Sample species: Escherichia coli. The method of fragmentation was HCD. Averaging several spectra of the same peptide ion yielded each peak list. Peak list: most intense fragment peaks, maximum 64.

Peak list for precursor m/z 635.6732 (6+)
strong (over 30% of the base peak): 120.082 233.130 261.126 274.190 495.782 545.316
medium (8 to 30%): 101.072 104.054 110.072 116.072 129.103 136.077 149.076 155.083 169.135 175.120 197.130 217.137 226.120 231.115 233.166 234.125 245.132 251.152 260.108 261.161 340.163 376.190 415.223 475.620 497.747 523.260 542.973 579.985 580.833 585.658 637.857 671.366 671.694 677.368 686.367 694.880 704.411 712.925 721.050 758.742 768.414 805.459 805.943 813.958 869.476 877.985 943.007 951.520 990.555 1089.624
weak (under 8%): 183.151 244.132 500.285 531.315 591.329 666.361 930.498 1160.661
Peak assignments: imm Q at 101.072, imm M at 104.054, imm H at 110.072, imm F at 120.082, y1 at 175.120, int(LM-CO) at 217.137, int(FL-CO) at 233.166, int(LM) at 245.132, b2 at 251.152, int(MQ) at 260.108, int(FL) at 261.161, y2 at 274.190, y12 3+ at 475.620, b10 2+ at 495.782, y4 at 500.285, y14 3+ at 542.973, b11 2+ at 545.316, b12 2+ at 580.833, y15 3+ at 585.658, y10-NH3 2+ at 591.329, b13 2+ at 637.857, y17 3+ at 677.368, b14-NH3 2+ at 686.367, b14 2+ at 694.880, y12-NH3 2+ at 704.411, y12 2+ at 712.925, y18 3+ at 721.050, y19 3+ at 758.742, b15 2+ at 768.414, y14 2+ at 813.958, y15-NH3 2+ at 869.476, y15 2+ at 877.985, y16-NH3 2+ at 943.007, y16 2+ at 951.520, b10 at 990.555, b11 at 1089.624, b12 at 1160.661
Candidate: LHALRVDGGAVANNFLMQFQSDILGTRVERPEVR [99%]
Theoretical neutral mass: 3807.9955 Da | Matched intensity: 62% | Source protein: Glycerol kinase (glpK, P0A6F3) | Protein positions: 404-437